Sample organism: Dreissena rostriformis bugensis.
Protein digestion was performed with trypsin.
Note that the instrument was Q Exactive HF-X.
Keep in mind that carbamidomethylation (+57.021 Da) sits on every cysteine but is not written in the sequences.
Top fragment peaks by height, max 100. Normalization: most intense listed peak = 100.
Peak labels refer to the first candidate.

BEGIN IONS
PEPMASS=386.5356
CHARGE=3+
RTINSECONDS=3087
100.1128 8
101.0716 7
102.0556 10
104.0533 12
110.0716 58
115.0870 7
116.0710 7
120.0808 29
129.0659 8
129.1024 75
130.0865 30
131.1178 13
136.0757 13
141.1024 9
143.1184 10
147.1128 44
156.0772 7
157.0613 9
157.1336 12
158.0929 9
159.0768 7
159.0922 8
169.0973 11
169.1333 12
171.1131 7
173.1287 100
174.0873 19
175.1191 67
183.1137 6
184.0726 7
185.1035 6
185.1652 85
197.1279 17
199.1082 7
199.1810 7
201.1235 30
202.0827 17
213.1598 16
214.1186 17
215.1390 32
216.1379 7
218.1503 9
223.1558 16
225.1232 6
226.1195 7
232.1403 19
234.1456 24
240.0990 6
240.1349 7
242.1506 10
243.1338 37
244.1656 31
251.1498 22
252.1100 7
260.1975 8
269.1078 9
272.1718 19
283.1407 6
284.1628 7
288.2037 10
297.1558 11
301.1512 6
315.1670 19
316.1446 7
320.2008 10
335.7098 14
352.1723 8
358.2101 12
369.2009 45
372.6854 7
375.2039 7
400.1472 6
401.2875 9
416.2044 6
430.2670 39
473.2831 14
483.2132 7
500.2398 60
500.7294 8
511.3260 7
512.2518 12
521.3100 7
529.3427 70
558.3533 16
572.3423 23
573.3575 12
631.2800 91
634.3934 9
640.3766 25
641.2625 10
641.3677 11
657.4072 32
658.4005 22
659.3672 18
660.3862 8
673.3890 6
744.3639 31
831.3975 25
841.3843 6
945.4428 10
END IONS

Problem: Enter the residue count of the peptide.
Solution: 10 amino acid residues.

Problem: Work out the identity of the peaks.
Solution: 104.0533 imm. M | 110.0716 imm. H | 158.0929 y1-NH3 | 175.1191 y1 | 185.1035 y3++ | 185.1652 a2 | 213.1598 b2 | 232.1403 y2 | 283.1407 internal VNS-H2O | 297.1558 internal NSL-H2O | 301.1512 internal VNS | 315.1670 internal NSL | 316.1446 y5++ | 352.1723 y3-NH3 | 369.2009 y3 | 372.6854 y6++ | 400.1472 internal MMH | 416.2044 y7++ | 483.2132 y4-NH3 | 500.2398 y4 | 631.2800 y5 | 744.3639 y6 | 831.3975 y7 | 945.4428 y8

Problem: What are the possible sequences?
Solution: IVNSLMMHGR
Match confidence: high, 99%
Alternative assignments: none in contention